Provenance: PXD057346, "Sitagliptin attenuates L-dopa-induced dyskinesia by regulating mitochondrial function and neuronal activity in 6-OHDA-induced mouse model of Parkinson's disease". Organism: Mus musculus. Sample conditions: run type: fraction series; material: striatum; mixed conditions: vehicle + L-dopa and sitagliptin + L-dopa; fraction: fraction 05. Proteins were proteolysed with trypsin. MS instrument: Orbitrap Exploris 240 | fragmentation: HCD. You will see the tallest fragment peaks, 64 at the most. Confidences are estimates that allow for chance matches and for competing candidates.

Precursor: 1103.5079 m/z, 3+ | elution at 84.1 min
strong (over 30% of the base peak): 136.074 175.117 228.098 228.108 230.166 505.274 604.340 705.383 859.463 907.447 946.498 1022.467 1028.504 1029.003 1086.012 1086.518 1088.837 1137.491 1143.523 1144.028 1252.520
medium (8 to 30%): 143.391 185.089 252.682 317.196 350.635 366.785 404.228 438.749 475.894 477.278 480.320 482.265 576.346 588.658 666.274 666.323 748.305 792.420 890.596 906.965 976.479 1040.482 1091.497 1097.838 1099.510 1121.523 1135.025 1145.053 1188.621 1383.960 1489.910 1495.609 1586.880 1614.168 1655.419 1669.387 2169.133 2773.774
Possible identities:
#1 (+229.16)-SSTVTSDDN(+0.98)DNEYTTELELSPFSTIRR picked at isotope +1 [0.85]
Modifications: a TMT 6/10/11-plex tag on the N-terminus and deamidation on N9
Calculated mass: 3306.5578 Da
Matched intensity: 69%
Bond coverage: 14 of 26
Protein match: Prosaposin receptor GPR37 (Gpr37, Q9QY42)
Protein positions: 562-588
Measured neutral mass: 3307.502 Da (M+1 peak)
Residues whose order the peaks leave open: N11-E12, Y13-L19, P21-R26
Fragment annotation: 136.074 is imm. Y, 175.117 is y1, 185.089 is SP internal, 230.166 is intact tag, 317.196 is b1, 404.228 is b2, 438.749 is y7(2+), 477.278 is a3, 482.265 is y8(2+), 505.274 is b3, 576.346 is a4, 604.340 is b4, 705.383 is b5, 792.420 is b6, 859.463 is y7-NH3, 906.965 is y15(2+), 907.447 is b7, 946.498 is y8-NH3, 1022.467 is b8, 1028.504 is y17(2+), 1029.003 is y17(2+) iso1, 1086.012 is y18(2+), 1086.518 is y18(2+) iso1, 1135.025 is y19-NH3(2+), 1137.491 is b9, 1143.523 is y19(2+), 1144.028 is y19(2+) iso1, 1188.621 is y10-NH3, 1252.520 is b10, 1495.609 is b12